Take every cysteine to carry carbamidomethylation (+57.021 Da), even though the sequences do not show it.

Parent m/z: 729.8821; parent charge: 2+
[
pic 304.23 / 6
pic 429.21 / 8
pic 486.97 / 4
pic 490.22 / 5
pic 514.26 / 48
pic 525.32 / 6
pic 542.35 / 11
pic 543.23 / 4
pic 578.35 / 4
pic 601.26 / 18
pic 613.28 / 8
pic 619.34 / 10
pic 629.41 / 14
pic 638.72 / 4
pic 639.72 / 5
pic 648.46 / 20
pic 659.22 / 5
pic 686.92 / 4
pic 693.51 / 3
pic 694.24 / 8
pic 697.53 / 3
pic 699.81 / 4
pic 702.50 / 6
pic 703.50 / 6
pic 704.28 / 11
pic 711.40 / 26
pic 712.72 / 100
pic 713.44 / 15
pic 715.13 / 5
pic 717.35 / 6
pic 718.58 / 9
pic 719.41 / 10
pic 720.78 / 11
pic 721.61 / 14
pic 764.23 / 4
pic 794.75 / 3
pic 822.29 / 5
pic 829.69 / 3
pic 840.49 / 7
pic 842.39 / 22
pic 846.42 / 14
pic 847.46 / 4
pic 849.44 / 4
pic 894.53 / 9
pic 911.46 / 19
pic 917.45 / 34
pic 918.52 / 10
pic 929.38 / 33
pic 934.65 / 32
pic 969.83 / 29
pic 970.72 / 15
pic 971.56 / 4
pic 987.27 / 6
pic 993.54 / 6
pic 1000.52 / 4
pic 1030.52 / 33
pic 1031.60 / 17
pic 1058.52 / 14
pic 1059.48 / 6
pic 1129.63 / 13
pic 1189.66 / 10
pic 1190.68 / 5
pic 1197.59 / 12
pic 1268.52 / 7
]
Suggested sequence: SNQVIAQVEDLSR
Confidence in the match: near certain
Could also be: none
PTMs: none
Calculated mass: 1457.7474 Da
Explained intensity: 36%
Bond coverage: 8 of 12
Protein match: Phosphoadenosine phosphosulphate reductase domain-containing protein (KP509_13G069400, A0A8T2TIT6)
Location: 80-92
Peptide ends: one end was not made by the enzyme
Order taken from the database: S1-N2, Q7-V8, D10-L11, S12-R13
Interpreted peaks:
- y4, 490.22
- y5, 619.34
- y7, 846.42
- y8, 917.45
- y9, 1030.52
- y10, 1129.63
- y11++, 629.41
- b4, 429.21
- b5, 542.35
- b6, 613.28
- b8, 840.49
- b11, 1197.59
- y5-H2O, 601.26
- b5-NH3, 525.32
- a5, 514.26
- precursor-H2O++, 720.78
- b5 isotope, 543.23
- y7 isotope, 847.46
- y8 isotope, 918.52
- y9 isotope, 1031.60

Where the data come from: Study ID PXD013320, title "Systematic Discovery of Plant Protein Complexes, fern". The sample is from Ceratopteris richardii. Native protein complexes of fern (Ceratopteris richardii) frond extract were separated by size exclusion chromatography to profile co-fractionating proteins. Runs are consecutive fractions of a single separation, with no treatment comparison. Recorded for this sample: run type: fraction series; material: frond extract; extract: native extract, size exclusion chromatography. The proteins were cleaved with trypsin. Instrument: Orbitrap Fusion. Low-resolution MS/MS; allow 0.5 m/z on fragment masses.